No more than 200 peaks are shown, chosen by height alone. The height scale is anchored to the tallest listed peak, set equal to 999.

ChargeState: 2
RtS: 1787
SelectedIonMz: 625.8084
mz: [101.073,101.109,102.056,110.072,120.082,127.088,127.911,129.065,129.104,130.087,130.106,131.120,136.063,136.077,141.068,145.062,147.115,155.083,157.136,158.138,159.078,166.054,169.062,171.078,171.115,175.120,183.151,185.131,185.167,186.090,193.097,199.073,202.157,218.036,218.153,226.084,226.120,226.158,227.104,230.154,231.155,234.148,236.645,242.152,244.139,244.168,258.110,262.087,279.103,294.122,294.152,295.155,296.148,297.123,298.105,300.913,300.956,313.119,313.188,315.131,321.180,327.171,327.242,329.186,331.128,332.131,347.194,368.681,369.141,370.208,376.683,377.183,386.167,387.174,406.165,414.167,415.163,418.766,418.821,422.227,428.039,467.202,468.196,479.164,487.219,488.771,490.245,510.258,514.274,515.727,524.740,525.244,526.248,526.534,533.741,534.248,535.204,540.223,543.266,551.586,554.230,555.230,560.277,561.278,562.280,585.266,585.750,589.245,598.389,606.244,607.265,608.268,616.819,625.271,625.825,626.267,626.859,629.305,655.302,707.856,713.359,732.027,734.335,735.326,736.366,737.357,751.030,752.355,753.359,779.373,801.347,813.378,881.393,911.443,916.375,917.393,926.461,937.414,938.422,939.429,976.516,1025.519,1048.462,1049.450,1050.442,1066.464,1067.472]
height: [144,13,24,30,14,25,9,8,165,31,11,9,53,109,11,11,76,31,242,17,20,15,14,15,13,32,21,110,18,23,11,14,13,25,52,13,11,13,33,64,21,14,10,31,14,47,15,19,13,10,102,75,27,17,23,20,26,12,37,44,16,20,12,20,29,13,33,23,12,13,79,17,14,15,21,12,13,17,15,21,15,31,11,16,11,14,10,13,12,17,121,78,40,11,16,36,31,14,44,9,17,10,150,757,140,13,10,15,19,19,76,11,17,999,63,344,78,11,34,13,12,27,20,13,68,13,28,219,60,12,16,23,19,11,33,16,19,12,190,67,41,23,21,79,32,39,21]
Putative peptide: ALQGEP[+15.9949]EYEAK
Estimated probability: 0.65
Other possibilities: something else, 0.35
Fragment ions:
- 101.073: immonium Q
- 101.109: immonium K
- 102.056: immonium E
- 129.104: y1-H2O
- 130.087: y1-NH3
- 130.106: y1-H2O M+1
- 136.077: immonium Y
- 147.115: y1
- 157.136: a2
- 158.138: a2 M+1
- 185.131: b2
- 218.153: y2
- 297.123: int(QGE-H2O)
- 313.188: b3
- 315.131: int(QGE)
- 329.186: y3-H2O
- 347.194: y3
- 370.208: b4
- 376.683: y6(2+)
- 377.183: y6(2+) M+1
- 406.165: int(P[+15.9949]EY)
- 510.258: y4
- 524.740: y9-H2O(2+)
- 525.244: y9-H2O(2+) M+1
- 533.741: y9(2+)
- 535.204: int(EP[+15.9949]EY)
- 606.244: int(P[+15.9949]EYEA)
- 734.335: y6-H2O
- 735.326: y6-NH3
- 752.355: y6
- 753.359: y6 M+1
- 881.393: y7
- 938.422: y8
- 939.429: y8 M+1
- 1048.462: y9-H2O
- 1049.450: y9-NH3
- 1066.464: y9
- 1067.472: y9 M+1

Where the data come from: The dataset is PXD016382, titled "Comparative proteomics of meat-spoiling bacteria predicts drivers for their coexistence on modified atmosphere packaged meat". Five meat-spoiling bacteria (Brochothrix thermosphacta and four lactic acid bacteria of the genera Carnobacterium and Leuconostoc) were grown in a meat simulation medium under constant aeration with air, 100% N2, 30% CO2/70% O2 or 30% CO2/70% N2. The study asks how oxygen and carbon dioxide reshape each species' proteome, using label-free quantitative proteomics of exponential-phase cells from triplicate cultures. The sample: material: bacterial cells; medium: meat simulation medium; time: exponential growth phase. Proteolysis was carried out with trypsin. Run on Q Exactive HF-X, fragmented with HCD.